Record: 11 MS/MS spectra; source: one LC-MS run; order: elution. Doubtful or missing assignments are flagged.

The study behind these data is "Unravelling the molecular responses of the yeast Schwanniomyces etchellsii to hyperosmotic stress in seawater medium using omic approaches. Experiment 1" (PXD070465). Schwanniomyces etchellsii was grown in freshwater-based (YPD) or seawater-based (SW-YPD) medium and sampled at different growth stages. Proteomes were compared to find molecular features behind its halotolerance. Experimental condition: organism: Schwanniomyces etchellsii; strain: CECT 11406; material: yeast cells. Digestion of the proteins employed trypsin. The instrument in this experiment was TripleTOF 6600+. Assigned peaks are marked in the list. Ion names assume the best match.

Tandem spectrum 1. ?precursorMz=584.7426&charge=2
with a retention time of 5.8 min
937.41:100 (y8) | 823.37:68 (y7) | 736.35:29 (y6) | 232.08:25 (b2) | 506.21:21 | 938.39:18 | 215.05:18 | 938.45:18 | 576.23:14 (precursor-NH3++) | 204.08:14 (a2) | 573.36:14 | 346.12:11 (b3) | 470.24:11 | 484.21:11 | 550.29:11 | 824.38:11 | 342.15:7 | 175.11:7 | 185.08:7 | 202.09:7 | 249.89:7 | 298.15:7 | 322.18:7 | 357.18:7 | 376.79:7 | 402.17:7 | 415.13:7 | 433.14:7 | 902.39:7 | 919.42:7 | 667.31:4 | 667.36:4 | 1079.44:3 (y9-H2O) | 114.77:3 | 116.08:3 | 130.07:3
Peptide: AC[+57.0215]NSGENNFR
Match confidence: highly likely, 90%
Elemental formula: C45H69N17O18S
Residues whose order the peaks leave open: A1-C2, G5-R10

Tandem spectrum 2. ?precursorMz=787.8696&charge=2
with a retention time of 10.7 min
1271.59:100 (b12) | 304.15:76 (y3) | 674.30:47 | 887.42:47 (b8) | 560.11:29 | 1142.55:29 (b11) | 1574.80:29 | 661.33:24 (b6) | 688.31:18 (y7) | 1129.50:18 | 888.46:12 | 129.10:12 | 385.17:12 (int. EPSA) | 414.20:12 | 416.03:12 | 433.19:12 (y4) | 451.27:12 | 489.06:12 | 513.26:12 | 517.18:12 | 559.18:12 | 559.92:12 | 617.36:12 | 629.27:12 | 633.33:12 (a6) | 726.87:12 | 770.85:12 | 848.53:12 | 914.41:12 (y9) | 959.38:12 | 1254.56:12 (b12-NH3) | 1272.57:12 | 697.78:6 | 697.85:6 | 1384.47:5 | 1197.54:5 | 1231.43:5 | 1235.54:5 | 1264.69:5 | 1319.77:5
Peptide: AAFKNEPEPSAEPST
Match confidence: highly likely, 90%
Elemental formula: C68H103N17O26
Residues whose order the peaks leave open: A1-E6, P7-E8, P9-A11, P13-T15

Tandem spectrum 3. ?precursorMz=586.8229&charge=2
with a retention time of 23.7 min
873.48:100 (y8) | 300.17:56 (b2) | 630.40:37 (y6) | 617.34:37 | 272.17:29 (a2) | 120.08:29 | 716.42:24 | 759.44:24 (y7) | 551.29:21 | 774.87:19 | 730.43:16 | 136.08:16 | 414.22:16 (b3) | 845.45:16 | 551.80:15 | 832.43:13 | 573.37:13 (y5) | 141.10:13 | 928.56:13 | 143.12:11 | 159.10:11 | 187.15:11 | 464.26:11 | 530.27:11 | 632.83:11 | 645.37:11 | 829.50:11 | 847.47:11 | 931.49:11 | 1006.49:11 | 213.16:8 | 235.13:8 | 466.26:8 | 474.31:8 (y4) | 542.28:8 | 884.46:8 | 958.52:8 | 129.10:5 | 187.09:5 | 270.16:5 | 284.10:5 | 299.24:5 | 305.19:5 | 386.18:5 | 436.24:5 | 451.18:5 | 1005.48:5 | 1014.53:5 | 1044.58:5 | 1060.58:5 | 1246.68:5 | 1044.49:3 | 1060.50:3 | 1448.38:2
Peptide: LWNEGVLSVR
Match confidence: almost certain, 99%
Elemental formula: C53H85N15O15
Residues whose order the peaks leave open: L1-W2, L7-R10

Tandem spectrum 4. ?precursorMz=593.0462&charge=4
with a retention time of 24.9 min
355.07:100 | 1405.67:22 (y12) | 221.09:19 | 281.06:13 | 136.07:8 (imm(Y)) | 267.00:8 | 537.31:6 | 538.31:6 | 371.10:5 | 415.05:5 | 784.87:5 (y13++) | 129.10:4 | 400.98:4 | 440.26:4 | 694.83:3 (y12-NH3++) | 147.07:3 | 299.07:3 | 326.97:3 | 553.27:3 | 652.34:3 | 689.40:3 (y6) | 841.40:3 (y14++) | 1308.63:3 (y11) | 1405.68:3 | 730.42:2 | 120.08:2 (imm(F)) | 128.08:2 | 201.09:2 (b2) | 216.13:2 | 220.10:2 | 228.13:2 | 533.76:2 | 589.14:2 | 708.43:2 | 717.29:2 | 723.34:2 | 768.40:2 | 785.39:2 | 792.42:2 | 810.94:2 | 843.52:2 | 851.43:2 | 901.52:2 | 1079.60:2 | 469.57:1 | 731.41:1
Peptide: AESITSVLYPNDNFESGKELR
Match confidence: highly likely, 90%
Elemental formula: C103H161N27O37
Residues whose order the peaks leave open: A1-E2, S3-V7, N11-E15, S16-R21

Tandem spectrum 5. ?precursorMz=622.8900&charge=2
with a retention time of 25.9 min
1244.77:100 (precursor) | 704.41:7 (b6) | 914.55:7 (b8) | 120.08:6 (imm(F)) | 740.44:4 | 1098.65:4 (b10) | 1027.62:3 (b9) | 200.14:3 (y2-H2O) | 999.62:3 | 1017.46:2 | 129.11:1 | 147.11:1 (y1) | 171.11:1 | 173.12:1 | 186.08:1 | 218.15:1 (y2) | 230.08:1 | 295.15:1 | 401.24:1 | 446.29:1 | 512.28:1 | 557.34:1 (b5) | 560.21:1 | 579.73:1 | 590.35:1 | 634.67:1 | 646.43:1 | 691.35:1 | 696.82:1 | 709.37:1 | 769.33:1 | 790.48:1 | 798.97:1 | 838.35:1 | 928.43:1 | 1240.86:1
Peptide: RISVTFPLLAK
Match confidence: almost certain, 99%
Elemental formula: C59H101N15O14
Residues whose order the peaks leave open: R1-T5, P7-L8

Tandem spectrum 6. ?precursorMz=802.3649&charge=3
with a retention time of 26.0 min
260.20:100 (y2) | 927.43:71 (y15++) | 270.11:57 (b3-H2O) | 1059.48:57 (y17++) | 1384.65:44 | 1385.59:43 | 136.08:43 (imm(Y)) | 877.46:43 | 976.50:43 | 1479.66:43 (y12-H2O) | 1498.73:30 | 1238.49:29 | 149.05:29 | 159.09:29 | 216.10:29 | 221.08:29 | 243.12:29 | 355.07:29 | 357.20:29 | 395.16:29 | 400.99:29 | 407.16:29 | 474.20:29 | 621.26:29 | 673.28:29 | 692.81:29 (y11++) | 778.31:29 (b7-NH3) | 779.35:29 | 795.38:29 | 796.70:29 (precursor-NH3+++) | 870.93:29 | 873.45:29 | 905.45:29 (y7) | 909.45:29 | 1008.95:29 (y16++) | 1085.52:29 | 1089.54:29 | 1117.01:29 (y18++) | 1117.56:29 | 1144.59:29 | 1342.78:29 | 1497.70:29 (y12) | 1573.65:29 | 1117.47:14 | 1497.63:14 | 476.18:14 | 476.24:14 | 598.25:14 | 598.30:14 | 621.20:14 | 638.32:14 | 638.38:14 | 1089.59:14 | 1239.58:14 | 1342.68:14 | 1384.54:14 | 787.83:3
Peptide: ATDTYNELLDSYNEHTYDLK
Match confidence: highly likely, 90%
Elemental formula: C105H153N25O40
Residues whose order the peaks leave open: A1-T2, N6-L8, D10-N13, E14-D18, L19-K20

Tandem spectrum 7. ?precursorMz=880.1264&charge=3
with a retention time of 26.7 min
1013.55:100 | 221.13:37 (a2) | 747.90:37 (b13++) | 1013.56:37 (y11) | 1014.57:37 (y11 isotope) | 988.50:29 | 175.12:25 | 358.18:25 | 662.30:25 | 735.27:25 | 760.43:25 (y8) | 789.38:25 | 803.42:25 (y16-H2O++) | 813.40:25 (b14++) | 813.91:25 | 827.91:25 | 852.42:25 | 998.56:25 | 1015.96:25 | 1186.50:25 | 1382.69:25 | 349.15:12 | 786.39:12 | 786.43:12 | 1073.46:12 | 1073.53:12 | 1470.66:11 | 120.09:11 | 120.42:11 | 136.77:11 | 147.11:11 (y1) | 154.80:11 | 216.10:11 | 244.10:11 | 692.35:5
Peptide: TFVVPLRDSNHDLMPGVTVGDIGAK
Match confidence: about even, 60%
Also possible: something unlisted (about even, 40%)

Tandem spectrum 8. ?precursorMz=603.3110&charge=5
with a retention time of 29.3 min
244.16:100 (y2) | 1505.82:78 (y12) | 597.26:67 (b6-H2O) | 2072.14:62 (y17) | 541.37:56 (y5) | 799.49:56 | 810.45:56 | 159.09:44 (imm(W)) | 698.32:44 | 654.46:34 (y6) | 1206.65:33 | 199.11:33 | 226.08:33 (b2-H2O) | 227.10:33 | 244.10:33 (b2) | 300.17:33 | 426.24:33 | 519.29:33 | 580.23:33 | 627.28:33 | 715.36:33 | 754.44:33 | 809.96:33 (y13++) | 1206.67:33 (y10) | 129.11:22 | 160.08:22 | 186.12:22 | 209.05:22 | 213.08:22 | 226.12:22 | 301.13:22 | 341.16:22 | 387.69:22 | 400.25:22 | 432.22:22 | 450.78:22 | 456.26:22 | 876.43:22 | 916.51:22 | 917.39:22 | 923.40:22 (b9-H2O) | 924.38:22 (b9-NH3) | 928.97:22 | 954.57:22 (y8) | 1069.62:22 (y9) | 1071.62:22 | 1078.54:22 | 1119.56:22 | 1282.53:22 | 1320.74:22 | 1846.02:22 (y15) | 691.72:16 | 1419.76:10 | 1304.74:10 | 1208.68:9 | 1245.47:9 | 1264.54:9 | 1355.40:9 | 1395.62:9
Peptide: ENAGKDPNDPENIIWIHDYHLLLAPK
Match confidence: highly likely, 90%
Elemental formula: C137H206N36O41
Residues whose order the peaks leave open: E1-N2, A3-D9, P10-E11, N12-I13, W15-I16, Y19-H20, L22-A24, P25-K26

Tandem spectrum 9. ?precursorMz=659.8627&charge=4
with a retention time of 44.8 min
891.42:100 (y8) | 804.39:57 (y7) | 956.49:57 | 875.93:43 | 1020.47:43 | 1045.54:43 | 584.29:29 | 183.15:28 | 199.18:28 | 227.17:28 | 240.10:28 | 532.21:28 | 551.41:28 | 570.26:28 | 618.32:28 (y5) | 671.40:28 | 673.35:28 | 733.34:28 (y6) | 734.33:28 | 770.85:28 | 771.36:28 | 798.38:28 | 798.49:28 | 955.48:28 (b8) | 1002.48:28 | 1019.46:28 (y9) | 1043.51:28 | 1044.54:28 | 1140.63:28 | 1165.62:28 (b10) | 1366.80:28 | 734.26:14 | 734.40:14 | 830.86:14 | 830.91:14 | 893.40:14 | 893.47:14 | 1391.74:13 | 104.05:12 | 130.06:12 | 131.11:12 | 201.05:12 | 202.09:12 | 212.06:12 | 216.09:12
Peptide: EVNRDVLEPILILLQSADSEVQR
Match confidence: highly likely, 90%
Elemental formula: C114H194N32O39
Residues whose order the peaks leave open: E1-E8, P9-I10, S19-R23

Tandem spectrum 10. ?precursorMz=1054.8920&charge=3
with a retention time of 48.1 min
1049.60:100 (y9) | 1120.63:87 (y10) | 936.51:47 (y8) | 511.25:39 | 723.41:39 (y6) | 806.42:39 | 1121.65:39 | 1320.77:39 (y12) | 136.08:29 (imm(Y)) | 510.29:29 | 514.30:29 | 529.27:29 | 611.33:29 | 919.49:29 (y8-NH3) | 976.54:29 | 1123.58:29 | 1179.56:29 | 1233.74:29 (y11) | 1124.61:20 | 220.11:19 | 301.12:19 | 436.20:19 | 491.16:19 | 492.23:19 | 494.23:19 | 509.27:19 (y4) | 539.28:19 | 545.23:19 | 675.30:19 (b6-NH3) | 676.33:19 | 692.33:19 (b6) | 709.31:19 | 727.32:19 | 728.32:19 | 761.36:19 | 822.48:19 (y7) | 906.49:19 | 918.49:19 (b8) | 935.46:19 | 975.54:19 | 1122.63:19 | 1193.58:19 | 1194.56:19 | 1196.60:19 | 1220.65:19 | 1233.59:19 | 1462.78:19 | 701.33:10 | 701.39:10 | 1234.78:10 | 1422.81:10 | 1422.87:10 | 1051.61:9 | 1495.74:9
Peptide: YQSELALLGPQLDESPTSIALNVITNFTK
Match confidence: highly likely, 90%
Elemental formula: C142H228N34O47
Residues whose order the peaks leave open: Y1-A6, G9-T17, I24-T25, N26-K29

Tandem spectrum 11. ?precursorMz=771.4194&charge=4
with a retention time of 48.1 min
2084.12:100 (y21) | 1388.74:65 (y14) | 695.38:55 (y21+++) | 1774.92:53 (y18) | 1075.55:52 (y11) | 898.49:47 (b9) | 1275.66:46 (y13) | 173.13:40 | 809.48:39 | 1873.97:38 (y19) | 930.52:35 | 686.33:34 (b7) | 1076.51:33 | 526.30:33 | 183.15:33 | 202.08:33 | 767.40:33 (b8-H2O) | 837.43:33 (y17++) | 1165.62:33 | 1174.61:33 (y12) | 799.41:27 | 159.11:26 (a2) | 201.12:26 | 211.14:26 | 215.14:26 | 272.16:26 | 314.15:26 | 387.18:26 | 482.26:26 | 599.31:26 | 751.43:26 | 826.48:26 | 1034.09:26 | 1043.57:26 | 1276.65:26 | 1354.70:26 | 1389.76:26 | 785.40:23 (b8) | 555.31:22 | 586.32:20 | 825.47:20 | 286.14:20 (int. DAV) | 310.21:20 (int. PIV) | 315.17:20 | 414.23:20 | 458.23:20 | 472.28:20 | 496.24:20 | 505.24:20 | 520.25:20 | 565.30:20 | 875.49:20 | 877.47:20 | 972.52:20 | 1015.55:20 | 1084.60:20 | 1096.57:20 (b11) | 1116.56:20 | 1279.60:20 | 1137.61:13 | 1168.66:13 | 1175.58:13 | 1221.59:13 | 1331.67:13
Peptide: VSADLAEVLTPIVTDAVLTVSEGAKEQAGAK
Match confidence: highly likely, 90%
Elemental formula: C134H228N34O48
Residues whose order the peaks leave open: V1-E7, D15-V17, S21-K31